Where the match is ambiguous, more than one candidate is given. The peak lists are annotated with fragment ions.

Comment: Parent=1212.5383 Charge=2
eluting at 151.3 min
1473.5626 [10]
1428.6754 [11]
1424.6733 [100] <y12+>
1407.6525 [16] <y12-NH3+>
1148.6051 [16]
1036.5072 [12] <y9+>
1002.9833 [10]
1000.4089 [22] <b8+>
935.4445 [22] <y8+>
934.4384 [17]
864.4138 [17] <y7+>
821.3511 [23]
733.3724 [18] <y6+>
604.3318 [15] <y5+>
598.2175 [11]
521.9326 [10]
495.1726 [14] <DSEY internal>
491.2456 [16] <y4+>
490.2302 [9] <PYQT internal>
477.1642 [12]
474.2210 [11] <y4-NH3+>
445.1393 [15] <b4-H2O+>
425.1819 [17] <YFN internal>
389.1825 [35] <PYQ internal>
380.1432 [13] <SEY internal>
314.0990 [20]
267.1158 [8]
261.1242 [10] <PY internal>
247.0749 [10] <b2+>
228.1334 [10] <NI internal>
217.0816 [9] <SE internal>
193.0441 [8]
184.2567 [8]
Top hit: MDSEYFNIPYQTAMEINETK, probability 0.90
Mods: none
Calculated mass: 2423.0661 Da
Error: -1.7 ppm
Matched intensity: 70%
Bonds covered: 8 of 19
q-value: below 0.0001
Protein match: S-adenosylmethionine:tRNA ribosyltransferase-isomerase (queA-2, Q8KCU4)
Organism: Chlorobaculum tepidum
Neutral mass: 2423.062 Da
Order taken from the database: M1-D2, S3-I8, P9-Q11, N17-K20

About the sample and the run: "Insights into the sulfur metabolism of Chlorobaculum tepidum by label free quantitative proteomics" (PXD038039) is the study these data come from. Derived from Chlorobaculum tepidum TLS. Recorded for this sample: material: whole cell lysate; time: 20 hours post incubation. Proteins were subjected to digestion with trypsin. Acquired with HCD fragmentation.